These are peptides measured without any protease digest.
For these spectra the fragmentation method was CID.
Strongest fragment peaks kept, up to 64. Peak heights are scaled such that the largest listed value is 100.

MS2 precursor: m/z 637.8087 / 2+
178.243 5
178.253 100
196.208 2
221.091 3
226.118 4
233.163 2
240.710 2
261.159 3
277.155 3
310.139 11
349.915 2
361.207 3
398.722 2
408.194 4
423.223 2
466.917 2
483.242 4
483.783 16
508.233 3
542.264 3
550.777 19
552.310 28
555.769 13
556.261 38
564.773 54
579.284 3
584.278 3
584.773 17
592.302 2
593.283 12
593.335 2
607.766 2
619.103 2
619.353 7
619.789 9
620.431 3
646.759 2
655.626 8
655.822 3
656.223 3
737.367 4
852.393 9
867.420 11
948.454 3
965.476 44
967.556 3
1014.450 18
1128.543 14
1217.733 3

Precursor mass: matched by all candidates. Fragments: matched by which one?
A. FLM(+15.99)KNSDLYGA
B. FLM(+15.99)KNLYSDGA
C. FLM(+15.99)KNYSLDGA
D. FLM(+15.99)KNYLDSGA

Answer: A (FLM(+15.99)KNSDLYGA).

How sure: high, 99%
Peak identities:
221.091,int(YG)
233.163,a2
261.159,b2
277.155,int(LY)
310.139,y3
408.194,b3
423.223,y4
483.242,b8²⁺
555.769,b9-H2O²⁺
556.261,b9-NH3²⁺
564.773,b9²⁺
584.278,b10-H2O²⁺
584.773,b10-NH3²⁺
593.283,b10²⁺
737.367,b6
852.393,b7
867.420,y8
948.454,b8-NH3
965.476,b8
1014.450,y9
1128.543,b9